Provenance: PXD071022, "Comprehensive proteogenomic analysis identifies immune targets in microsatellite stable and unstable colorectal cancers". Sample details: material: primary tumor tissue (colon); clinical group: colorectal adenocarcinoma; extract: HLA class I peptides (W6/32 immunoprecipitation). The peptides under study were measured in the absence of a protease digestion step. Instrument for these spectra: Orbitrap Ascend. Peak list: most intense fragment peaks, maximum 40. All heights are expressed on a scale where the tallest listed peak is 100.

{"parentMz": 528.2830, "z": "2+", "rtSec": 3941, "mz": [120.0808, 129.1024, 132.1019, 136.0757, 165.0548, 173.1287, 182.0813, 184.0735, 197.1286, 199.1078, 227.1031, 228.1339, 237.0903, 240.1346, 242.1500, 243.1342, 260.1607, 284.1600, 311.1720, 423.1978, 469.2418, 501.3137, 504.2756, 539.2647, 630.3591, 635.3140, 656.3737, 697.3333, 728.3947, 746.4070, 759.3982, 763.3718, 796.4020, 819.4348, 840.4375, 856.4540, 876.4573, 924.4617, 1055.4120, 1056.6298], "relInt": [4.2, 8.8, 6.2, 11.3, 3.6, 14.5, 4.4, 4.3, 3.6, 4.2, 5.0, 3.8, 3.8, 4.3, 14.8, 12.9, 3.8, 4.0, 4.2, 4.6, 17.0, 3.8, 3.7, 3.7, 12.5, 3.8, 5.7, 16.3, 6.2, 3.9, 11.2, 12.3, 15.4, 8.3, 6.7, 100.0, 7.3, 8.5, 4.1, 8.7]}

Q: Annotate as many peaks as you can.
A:
y1 +L 132.10
y2 +Q 260.16
b4 469.24
b6 +PM 697.33
b7 +V 796.40
b8 +Q 924.46
y2-H2O 242.15
y2-NH3 243.13
b2-H2O 240.13
int(PNPMV) 539.26

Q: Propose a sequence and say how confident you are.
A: KEPNPMVQL 0.99

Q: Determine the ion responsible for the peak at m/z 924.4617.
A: The signal at m/z 924.4617 is annotated b8: the first 8 residues (KEPNPMVQ), charge 1+.